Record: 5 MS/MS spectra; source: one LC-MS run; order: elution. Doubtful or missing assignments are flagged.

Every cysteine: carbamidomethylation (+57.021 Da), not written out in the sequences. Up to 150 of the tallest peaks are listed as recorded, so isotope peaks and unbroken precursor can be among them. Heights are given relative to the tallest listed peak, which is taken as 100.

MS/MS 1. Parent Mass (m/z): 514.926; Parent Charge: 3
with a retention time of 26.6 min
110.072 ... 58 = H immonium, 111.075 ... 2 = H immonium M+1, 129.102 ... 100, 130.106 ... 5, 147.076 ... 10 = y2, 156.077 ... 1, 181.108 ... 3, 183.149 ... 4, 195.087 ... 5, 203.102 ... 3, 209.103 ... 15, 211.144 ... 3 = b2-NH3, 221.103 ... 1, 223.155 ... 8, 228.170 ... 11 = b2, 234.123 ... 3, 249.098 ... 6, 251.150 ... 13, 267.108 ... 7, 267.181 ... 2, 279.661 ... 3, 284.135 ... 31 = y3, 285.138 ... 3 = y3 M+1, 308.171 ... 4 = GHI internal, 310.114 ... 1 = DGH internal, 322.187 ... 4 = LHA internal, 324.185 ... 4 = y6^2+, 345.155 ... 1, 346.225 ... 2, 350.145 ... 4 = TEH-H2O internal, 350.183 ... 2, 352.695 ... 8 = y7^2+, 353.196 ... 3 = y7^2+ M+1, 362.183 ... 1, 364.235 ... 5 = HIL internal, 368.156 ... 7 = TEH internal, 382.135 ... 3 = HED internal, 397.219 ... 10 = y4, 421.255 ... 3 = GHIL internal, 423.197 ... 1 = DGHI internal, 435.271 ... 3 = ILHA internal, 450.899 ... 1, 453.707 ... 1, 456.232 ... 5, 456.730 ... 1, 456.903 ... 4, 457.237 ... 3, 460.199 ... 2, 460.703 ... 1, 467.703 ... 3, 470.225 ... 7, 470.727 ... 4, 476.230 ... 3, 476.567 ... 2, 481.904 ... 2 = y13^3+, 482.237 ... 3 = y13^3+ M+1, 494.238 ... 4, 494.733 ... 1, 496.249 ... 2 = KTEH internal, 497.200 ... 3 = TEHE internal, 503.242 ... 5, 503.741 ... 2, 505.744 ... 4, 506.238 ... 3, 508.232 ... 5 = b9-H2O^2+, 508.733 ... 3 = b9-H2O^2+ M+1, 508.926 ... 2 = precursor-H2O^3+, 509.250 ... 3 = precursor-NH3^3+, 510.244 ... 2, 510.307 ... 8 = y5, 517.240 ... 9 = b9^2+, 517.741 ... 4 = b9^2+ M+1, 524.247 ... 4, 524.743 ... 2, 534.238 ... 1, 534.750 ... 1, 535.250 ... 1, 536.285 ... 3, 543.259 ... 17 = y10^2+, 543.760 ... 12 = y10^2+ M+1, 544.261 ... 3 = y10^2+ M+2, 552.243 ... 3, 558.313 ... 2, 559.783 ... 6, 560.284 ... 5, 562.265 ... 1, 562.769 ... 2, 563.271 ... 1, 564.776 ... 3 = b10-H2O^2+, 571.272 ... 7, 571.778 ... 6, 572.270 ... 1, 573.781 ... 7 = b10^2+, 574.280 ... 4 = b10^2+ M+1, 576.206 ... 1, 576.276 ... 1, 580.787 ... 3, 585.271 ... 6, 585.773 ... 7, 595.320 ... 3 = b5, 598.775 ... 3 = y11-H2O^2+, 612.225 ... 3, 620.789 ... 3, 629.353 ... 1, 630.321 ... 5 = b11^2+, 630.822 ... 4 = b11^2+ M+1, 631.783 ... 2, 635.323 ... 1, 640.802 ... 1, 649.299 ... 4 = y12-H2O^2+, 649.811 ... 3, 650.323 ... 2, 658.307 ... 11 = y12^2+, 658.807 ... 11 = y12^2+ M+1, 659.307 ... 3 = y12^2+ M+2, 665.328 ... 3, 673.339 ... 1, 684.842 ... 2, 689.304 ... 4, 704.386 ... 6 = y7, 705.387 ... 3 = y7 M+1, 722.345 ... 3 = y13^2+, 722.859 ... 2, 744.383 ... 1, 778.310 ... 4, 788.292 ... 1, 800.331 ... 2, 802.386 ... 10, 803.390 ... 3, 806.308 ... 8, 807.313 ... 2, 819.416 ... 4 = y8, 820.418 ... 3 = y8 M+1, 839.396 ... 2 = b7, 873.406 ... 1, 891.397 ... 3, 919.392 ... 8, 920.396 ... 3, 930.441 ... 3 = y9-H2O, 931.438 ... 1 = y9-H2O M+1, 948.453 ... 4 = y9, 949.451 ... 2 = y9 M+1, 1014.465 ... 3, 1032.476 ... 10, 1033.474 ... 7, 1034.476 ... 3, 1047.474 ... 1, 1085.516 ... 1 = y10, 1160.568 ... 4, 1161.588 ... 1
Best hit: VKTEHEDGHILHAG, 99%
Modified residues: none
Intensity explained: 45%
Cleavages seen: 11 of 13
Source protein: Cerberus (CER1, O95813)
Order not fixed by the main ion series: T3-E4, A13-G14

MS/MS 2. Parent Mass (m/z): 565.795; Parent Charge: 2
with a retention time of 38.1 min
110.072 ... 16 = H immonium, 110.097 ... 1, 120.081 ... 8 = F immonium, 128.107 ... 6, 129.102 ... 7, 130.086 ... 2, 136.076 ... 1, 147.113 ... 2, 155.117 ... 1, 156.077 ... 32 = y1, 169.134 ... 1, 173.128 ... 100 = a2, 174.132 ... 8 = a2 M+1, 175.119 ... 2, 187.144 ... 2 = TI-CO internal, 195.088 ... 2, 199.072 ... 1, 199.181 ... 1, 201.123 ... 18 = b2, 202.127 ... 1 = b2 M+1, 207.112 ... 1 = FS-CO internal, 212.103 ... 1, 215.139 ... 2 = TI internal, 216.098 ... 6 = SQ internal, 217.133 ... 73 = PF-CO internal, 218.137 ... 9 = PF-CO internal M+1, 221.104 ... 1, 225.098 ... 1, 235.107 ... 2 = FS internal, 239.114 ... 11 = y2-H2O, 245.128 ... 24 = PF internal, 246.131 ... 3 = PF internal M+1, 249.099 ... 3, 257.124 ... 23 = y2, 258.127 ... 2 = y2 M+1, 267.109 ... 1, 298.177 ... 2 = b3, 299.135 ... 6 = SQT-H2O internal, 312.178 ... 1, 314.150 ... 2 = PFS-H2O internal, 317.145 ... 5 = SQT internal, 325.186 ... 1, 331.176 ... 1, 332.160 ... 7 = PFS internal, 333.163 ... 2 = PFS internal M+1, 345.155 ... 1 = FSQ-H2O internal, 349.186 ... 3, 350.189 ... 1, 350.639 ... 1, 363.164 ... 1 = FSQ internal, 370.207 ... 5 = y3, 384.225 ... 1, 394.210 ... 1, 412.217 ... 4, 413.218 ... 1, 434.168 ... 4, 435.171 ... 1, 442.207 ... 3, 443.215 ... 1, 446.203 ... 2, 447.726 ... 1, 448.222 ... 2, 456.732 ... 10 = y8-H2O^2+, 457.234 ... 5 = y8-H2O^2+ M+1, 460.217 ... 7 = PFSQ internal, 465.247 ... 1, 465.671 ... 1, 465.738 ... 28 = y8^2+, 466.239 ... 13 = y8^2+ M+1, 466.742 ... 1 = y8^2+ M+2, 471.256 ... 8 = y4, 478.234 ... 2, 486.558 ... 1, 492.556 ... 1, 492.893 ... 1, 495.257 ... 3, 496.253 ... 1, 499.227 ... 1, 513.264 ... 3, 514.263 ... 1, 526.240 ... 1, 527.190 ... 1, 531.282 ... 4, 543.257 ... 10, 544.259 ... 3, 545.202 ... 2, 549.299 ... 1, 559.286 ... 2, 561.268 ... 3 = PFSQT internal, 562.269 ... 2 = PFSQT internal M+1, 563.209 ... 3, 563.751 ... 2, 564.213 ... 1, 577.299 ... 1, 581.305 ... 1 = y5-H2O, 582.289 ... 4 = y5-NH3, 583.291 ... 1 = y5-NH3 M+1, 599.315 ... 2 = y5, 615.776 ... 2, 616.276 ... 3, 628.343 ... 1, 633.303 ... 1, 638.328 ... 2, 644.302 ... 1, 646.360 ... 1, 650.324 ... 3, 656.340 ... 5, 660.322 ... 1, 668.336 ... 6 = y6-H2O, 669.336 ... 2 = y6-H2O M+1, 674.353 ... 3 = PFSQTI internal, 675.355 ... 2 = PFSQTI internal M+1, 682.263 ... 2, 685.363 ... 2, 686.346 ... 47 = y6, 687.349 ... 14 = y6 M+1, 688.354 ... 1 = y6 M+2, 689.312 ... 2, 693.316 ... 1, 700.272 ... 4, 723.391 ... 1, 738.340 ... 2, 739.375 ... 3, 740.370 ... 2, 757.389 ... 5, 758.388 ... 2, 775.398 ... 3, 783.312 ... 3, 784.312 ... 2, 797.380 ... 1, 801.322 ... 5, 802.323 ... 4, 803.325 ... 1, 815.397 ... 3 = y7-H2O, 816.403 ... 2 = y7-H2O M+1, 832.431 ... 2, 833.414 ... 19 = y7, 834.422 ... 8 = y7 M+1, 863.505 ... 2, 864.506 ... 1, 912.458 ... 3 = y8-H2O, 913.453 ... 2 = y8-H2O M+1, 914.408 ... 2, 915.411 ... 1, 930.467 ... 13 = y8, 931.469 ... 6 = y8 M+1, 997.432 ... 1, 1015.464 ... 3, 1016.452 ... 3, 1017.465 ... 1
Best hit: TVPFSQTITH, 99%
Modified residues: none
Intensity explained: 76%
Cleavages seen: 8 of 9
Source protein: Cerberus (CER1, O95813)
Order not fixed by the main ion series: T1-V2

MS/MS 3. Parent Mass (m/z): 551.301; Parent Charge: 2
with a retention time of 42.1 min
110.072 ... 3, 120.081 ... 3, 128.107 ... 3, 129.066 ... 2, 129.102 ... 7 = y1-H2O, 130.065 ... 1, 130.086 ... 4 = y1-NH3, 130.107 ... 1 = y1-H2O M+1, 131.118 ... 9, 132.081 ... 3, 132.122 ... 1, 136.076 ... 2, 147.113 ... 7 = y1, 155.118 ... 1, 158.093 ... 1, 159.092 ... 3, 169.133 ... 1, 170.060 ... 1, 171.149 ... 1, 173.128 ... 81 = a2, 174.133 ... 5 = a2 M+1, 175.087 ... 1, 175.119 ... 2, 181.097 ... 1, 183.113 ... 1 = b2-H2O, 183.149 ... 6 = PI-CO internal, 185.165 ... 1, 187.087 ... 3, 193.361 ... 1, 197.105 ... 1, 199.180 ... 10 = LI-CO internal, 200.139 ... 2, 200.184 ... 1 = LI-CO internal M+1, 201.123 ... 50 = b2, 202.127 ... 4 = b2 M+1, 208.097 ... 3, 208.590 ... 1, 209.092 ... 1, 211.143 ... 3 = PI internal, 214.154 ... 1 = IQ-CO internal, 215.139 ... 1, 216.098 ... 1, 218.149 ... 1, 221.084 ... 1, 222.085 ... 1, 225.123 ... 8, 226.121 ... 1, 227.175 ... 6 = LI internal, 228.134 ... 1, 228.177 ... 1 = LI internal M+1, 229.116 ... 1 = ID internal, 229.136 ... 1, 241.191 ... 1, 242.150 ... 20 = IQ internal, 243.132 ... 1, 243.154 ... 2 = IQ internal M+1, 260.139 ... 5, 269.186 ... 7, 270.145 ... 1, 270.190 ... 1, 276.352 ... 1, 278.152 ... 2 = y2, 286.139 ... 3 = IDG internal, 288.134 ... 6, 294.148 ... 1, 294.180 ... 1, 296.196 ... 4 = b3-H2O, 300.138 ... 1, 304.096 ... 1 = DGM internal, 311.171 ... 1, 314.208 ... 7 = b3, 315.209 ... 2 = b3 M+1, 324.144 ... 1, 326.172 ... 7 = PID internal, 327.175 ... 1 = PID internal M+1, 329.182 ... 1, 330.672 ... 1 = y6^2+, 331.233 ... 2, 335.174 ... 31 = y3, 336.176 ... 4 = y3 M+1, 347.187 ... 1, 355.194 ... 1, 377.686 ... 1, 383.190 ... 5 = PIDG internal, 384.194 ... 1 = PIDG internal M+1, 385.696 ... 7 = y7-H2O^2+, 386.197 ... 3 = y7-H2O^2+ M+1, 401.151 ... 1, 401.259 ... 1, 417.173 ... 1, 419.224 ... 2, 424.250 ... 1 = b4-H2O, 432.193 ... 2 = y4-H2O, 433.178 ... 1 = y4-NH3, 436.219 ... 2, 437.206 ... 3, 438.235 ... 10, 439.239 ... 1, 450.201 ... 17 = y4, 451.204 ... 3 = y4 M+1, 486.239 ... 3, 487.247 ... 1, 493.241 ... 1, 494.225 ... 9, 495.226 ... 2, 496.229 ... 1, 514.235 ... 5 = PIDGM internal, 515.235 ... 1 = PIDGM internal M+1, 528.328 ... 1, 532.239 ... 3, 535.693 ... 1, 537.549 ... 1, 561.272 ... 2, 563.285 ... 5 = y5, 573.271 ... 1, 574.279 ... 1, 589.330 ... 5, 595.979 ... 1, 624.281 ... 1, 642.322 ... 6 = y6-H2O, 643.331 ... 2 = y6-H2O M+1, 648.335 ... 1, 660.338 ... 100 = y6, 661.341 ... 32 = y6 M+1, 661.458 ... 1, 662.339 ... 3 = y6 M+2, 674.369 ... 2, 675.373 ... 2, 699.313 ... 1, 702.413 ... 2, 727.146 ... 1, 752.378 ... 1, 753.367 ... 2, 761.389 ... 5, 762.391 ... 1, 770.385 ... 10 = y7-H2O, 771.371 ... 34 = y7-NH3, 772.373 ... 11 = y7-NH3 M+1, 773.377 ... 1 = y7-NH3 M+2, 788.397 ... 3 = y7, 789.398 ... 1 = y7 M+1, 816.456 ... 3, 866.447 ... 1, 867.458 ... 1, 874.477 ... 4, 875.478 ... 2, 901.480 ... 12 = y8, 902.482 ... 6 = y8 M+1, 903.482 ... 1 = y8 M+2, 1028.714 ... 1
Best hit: SLIQPIDGMK, 99%
Modified residues: none
Intensity explained: 77%
Cleavages seen: 8 of 9
Source protein: Cerberus (CER1, O95813)
Order not fixed by the main ion series: S1-L2

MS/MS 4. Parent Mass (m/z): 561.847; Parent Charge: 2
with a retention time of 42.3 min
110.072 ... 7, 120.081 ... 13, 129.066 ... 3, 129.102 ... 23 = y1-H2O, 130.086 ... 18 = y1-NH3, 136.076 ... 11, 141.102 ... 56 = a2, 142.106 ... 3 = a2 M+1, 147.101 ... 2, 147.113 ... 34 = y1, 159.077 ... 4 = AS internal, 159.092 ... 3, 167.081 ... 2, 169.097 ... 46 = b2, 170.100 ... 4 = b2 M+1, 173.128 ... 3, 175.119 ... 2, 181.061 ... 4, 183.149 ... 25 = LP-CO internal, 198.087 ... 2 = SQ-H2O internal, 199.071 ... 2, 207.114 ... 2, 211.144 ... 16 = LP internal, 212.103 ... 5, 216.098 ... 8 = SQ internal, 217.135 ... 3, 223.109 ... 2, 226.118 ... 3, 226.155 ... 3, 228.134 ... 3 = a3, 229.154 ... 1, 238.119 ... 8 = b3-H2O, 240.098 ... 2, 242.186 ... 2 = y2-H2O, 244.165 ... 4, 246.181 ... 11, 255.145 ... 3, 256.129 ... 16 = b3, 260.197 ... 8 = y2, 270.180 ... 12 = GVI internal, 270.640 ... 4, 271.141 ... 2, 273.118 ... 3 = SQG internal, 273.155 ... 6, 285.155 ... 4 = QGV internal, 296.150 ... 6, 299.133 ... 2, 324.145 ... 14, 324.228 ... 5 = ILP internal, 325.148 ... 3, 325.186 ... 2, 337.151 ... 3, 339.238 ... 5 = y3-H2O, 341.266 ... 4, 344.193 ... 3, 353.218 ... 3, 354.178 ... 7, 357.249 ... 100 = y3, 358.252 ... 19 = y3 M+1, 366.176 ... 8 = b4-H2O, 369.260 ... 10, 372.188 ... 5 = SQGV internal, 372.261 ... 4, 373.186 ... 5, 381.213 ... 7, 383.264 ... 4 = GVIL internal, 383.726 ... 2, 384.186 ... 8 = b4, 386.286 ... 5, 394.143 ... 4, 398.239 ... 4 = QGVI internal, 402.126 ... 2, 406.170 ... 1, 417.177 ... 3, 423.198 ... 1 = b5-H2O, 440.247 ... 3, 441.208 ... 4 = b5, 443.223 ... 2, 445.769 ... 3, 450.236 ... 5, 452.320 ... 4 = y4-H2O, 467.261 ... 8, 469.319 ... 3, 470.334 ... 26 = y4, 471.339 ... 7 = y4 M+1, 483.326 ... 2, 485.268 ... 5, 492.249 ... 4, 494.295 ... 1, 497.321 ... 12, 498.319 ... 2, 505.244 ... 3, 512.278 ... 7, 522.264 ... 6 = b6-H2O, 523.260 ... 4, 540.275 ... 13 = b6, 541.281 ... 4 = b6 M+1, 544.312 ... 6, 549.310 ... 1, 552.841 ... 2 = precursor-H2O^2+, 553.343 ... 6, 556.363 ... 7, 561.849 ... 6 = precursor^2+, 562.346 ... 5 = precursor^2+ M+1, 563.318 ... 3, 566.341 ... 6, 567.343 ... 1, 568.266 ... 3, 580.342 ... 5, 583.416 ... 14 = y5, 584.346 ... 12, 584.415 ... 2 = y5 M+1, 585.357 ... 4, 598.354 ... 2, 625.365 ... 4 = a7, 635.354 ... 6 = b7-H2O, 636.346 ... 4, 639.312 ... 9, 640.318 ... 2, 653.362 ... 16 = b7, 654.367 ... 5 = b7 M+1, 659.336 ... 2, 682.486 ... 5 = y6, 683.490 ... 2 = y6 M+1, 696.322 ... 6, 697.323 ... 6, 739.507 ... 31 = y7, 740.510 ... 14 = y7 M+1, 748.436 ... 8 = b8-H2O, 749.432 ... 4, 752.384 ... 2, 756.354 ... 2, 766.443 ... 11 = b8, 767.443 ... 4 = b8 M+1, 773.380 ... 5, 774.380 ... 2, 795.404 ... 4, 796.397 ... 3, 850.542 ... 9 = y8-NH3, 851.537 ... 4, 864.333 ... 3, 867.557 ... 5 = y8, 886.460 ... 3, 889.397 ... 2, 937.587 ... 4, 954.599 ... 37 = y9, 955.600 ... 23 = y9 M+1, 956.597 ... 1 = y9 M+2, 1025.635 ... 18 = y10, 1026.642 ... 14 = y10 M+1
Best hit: PASQGVILPIK, 99%
Modified residues: none
Intensity explained: 67%
Cleavages seen: 10 of 10
Source protein: Cerberus (CER1, O95813)
Order not fixed by the main ion series: none

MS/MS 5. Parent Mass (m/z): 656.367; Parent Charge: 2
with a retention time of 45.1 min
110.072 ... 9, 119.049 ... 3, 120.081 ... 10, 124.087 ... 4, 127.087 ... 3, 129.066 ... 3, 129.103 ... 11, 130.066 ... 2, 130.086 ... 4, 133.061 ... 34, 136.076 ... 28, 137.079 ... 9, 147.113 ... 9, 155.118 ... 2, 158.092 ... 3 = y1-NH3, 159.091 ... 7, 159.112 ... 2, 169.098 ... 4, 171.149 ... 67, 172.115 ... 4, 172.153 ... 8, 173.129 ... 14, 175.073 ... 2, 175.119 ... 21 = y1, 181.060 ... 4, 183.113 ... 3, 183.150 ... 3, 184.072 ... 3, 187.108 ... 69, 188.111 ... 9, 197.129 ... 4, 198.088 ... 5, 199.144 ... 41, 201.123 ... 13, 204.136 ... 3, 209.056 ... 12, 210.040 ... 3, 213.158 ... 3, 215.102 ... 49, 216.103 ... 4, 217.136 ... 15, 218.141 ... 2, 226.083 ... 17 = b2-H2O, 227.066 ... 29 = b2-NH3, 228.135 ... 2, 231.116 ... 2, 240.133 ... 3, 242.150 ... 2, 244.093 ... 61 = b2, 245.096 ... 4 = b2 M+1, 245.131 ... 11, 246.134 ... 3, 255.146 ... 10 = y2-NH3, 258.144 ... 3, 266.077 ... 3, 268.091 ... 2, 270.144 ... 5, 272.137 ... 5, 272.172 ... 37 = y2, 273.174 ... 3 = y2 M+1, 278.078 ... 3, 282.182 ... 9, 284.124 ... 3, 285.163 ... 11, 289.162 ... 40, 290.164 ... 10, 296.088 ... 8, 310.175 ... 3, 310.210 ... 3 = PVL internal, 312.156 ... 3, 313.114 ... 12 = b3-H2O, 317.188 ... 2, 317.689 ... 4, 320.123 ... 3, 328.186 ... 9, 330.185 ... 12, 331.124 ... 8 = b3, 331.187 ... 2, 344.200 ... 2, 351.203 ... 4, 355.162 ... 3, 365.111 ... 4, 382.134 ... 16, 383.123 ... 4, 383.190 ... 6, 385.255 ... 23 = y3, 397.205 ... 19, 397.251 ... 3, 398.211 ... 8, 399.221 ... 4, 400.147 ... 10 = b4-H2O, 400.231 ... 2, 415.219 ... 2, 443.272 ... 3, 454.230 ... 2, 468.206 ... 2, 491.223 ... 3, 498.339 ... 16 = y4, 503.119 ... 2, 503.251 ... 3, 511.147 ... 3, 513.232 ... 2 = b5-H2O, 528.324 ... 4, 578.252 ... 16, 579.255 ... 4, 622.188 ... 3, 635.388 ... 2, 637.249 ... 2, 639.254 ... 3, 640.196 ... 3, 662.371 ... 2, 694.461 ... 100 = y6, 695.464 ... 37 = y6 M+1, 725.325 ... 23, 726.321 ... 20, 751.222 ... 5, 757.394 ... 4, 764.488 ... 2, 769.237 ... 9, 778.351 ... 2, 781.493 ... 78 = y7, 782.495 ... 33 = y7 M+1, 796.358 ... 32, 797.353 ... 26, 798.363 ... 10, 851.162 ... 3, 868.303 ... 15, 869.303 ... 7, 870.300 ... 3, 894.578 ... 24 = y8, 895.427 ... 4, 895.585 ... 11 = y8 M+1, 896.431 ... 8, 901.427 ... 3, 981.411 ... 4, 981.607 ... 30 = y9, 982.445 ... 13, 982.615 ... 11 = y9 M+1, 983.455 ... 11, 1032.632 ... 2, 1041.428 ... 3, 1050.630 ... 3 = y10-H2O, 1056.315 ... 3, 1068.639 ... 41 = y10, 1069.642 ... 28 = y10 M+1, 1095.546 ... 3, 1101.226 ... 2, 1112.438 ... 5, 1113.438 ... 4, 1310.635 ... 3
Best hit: N[+0.9840]QSSLSPVLLPR, 60%; alternatively NQ[+0.9840]SSLSPVLLPR, 40%
Same sequence; the site is what is uncertain.
Source protein: Cerberus (CER1, O95813)

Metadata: This one is from Homo sapiens. For these spectra the fragmentation method was HCD.